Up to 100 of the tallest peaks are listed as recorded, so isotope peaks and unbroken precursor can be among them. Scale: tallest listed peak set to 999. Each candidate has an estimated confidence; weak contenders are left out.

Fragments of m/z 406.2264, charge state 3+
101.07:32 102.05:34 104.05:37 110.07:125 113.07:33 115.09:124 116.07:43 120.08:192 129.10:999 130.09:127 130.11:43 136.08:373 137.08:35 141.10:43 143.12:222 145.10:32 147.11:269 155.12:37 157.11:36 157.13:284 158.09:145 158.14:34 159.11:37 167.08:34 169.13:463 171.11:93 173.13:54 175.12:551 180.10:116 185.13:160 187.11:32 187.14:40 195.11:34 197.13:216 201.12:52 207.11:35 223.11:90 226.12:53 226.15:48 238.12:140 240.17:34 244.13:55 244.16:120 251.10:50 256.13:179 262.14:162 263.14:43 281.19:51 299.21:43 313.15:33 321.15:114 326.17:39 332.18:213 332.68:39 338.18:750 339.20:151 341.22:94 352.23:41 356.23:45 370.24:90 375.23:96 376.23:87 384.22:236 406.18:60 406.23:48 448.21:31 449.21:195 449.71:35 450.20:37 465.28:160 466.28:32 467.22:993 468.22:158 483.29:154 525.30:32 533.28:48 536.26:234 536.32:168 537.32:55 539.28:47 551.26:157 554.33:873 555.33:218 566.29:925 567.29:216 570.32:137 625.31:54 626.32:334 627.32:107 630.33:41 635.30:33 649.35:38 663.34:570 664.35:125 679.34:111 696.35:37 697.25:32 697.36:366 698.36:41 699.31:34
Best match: GLKPSAPVEYR
How sure: 99%
Mods: none
Molecular formula: C55H89N15O16
Calculated mass: 1215.6612 Da
Error: -3.1 ppm
Explained intensity: 58%
Backbone bonds with an ion: 8 of 10
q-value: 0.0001
Protein's organism: Vibrio cholerae
Residues the ladder does not order: G1-L2, P4-S5
Matched peaks:
102.05: immonium E
136.08: immonium Y
137.08: immonium Y isotope
141.10: b3-H2O 2+
143.12: a2
157.11: y1-H2O
158.09: y1-NH3
169.13: int PV-CO
171.11: b2
175.12: y1
197.13: int PV
226.15: int KP
238.12: int PSA-H2O
256.13: int PSA
281.19: b3-H2O
299.21: b3
321.15: y2-NH3
332.18: y5 2+
332.68: y5 2+ isotope
338.18: y2
384.22: int KPSA
449.21: y3-H2O
465.28: b5-H2O
466.28: b5-H2O isotope
467.22: y3
468.22: y3 isotope
483.29: b5
536.32: b6-H2O
537.32: b6-H2O isotope
554.33: b6
555.33: b6 isotope
566.29: y4
567.29: y4 isotope
663.34: y5
664.35: y5 isotope

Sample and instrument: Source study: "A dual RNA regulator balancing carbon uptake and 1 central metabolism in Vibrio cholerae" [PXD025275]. In terms of species, the sample is from Vibrio cholerae O1 biovar El Tor str. N16961. Sample conditions: material: cell lysate immunoprecipitate; genotype: wild type with SPA-tagged vcdP over-expression plasmid; treatment: anti-FLAG pull-down; medium: LB; time: mid-log phase. Enzymatic digestion was performed using trypsin. MS instrument: Q Exactive Plus | fragmentation: HCD.